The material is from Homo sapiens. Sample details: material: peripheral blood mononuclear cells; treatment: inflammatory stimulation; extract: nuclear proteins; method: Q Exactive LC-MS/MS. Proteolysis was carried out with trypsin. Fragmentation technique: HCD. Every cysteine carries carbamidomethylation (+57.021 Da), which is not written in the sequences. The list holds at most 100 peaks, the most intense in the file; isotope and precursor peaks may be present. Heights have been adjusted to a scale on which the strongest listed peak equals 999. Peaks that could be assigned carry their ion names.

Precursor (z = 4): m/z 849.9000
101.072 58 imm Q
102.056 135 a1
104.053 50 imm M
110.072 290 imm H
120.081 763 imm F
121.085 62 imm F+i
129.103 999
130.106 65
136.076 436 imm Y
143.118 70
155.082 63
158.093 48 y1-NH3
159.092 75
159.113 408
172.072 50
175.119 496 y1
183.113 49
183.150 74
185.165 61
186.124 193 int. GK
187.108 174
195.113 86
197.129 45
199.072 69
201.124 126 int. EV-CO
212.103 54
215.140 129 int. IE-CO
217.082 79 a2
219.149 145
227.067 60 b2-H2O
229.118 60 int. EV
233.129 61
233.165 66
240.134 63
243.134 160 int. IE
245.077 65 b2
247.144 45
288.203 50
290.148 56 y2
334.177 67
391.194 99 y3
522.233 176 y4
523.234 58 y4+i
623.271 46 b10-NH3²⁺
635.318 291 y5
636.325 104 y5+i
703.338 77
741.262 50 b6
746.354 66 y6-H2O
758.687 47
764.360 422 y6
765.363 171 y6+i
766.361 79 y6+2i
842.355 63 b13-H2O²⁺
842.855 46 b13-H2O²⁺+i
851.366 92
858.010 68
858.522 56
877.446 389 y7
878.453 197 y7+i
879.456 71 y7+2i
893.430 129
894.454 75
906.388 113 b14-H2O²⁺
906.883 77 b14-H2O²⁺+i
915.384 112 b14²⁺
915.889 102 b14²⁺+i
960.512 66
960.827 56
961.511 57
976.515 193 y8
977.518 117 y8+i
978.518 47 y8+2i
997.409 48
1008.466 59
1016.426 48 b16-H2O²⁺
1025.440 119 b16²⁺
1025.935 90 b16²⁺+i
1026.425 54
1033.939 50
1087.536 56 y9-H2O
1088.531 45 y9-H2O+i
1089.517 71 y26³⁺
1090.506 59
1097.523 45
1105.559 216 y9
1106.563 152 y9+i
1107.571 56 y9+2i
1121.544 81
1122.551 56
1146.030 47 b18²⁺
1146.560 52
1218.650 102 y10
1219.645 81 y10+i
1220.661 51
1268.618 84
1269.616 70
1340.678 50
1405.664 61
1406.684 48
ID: EDTEEHHLRDYFEQYGKIEVIEIMTDR as its M+1 isotope (probable) / EDTEEHHLRDYFEQ[Deamidated]YGKIEVIEIMTDR (unlikely)
Either deamidation, or the instrument picked a heavier isotope.
Modified residues: none; Formula: C148H223N39O51S; Intensity explained: 63%; Bond coverage: 15 of 26; Observed mass: 3395.571 Da (M+1 peak); Residues whose order the peaks leave open: T3-H6, H7-Q14, Y15-G16